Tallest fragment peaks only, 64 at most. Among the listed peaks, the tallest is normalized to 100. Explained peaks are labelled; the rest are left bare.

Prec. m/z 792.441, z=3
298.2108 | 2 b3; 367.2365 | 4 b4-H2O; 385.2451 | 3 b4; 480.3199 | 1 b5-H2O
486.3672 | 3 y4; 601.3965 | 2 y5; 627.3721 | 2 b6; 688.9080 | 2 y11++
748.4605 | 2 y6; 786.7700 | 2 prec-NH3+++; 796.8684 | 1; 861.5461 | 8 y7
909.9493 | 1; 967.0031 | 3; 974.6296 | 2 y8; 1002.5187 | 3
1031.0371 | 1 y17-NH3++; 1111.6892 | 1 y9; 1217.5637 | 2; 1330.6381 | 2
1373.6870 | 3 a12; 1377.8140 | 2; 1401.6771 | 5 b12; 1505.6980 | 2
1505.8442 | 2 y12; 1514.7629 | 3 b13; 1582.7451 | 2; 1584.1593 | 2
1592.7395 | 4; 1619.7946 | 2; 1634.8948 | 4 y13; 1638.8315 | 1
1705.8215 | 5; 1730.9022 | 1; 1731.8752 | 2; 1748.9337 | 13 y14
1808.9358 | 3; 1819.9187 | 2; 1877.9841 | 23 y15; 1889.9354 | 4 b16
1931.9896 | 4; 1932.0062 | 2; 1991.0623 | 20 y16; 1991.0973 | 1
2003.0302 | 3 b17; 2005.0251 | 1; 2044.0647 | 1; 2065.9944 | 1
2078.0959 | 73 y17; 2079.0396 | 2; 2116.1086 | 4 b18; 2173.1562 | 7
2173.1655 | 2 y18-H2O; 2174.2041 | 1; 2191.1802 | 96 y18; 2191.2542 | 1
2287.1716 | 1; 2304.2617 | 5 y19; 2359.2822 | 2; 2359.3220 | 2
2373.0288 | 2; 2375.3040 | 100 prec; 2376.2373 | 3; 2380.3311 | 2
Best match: AIISLENEEHQHILFDLIIK (0.99)
Modified residues: none
Theoretical neutral mass: 2374.2896 Da
Bond coverage: 17 of 19
Measured neutral mass: 2374.301 Da
Order not fixed by the main ion series: H10-Q11, I19-K20

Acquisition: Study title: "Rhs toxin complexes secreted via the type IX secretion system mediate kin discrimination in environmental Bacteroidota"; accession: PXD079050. Origin (species): Chryseobacterium nematophagum. Digestion: trypsin. The mass spectrometer was timsTOF HT.